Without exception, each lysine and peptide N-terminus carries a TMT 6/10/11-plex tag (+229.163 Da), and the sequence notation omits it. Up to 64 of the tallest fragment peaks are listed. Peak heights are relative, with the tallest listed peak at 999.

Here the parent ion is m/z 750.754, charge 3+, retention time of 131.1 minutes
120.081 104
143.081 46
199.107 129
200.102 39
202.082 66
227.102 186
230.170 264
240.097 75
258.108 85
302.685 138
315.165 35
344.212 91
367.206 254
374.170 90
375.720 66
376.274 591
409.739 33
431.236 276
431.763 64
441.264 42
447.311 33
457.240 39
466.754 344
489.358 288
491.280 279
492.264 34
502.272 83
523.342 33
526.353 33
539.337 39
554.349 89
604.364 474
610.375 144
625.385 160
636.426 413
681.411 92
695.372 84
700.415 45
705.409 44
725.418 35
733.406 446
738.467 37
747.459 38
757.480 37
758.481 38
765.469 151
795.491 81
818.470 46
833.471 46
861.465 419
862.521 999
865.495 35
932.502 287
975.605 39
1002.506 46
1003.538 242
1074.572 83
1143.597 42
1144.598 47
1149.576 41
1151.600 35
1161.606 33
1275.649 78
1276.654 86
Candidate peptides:
#1 NFLEQAAASNLPEFLK, probability 99%
Modified residues: only the fixed ones | Chemical formula: C98[13C]8H166N22[15N]2O29 | Calculated monoisotopic mass: 2249.2462 Da | Intensity explained: 72% | Cleavages seen: 15 of 15 | From protein: Importin subunit beta (Fs(2)Ket, O18388) | Protein positions: 29-44 | Observed mass: 2249.240 Da | Residues the ladder does not order: none
Fragment matches: 120.081 -> imm(F); 143.081 -> int(AA); 199.107 -> int(PE-CO); 200.102 -> int(QA); 202.082 -> int(SN); 227.102 -> int(PE); 230.170 -> tag ion; 240.097 -> int(EQ-H2O); 258.108 -> int(EQ); 315.165 -> int(SNL); 344.212 -> b1; 374.170 -> int(PEF); 376.274 -> y1; 431.763 -> y5(2+); 489.358 -> y2; 491.280 -> b2; 604.364 -> b3; 636.426 -> y3; 705.409 -> a4; 733.406 -> b4; 747.459 -> y4-H2O; 765.469 -> y4; 833.471 -> a5; 861.465 -> b5; 862.521 -> y5; 932.502 -> b6; 975.605 -> y6; 1003.538 -> b7; 1074.572 -> b8; 1143.597 -> b9-H2O; 1144.598 -> b9-H2O iso1; 1161.606 -> b9; 1275.649 -> b10; 1276.654 -> b10 iso1

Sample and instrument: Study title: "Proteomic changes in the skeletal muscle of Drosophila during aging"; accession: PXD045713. Biological source: Drosophila melanogaster. Conditions of this sample: run type: fraction series; strain: w1118; material: thorax (skeletal muscle), male; mixed conditions: age 1 week and 8 weeks; fraction: 3. The proteins were cleaved with trypsin. Acquisition details: instrument Orbitrap Fusion, fragmentation HCD.